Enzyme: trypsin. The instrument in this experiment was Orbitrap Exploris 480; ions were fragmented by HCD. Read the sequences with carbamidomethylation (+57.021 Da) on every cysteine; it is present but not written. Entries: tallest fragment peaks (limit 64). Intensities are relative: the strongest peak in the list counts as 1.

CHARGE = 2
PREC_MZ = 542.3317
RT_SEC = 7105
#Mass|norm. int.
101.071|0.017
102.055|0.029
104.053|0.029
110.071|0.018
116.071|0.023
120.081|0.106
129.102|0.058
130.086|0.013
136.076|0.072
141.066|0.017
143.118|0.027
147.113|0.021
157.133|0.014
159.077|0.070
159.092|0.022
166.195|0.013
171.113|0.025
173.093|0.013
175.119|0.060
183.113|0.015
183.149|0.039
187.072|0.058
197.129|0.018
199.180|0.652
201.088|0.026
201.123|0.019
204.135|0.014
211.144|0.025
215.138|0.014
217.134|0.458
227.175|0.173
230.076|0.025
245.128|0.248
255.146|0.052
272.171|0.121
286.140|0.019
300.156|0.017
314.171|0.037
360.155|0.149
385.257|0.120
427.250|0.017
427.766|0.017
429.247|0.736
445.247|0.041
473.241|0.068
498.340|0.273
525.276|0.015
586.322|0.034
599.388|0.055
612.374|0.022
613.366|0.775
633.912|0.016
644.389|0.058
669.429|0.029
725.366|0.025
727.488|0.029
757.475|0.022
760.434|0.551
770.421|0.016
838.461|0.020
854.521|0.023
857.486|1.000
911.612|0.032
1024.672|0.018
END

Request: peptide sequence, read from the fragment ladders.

The 2+ precursor at m/z 542.3317 corresponds to a neutral mass of 1082.649 Da.

y series, reading in from the C-terminus, initial value water plus a proton (19.018):
y1 175.119: +156.101 = R
y2 272.171: +97.052 = P
y3 385.257: +113.086 = L/I
y4 498.340: +113.083 = L/I
y5 613.366: +115.026 = D
y6 760.434: +147.068 = F
y7 857.486: +97.052 = P
From the end of the y ladder to the whole peptide (MH+): 226.17 = tentatively L/I + L/I

Series: b; read from: N-terminus; start: a proton (1.007):
b2 227.175: +226.168 = tentatively L/I + L/I
b? 586.322: +359.147 = a gap, not read here

These steps get as far as [226.168 Da]PFDLLPR, leaving the gaps open. Read L as L or I.

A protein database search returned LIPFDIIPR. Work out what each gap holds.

LI weighs 226.168, for the gap of 226.168.
Whole peptide: calculated 1082.649 Da, measured 1082.649.

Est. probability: 0.99
Annotation: y7 (857.486); y5 (613.366); y7^2 (429.247); a2 (199.180); y6 (760.434); int. PF-CO (217.134); y4 (498.340); int. PF (245.128); b2 (227.175); int. PFD (360.155); y2 (272.171); y3 (385.257); immonium F (120.081); int. IPFD (473.241); y1 (175.119); y2-NH3 (255.146); int. IP-CO (183.149); b5 (586.322); int. IP (211.144)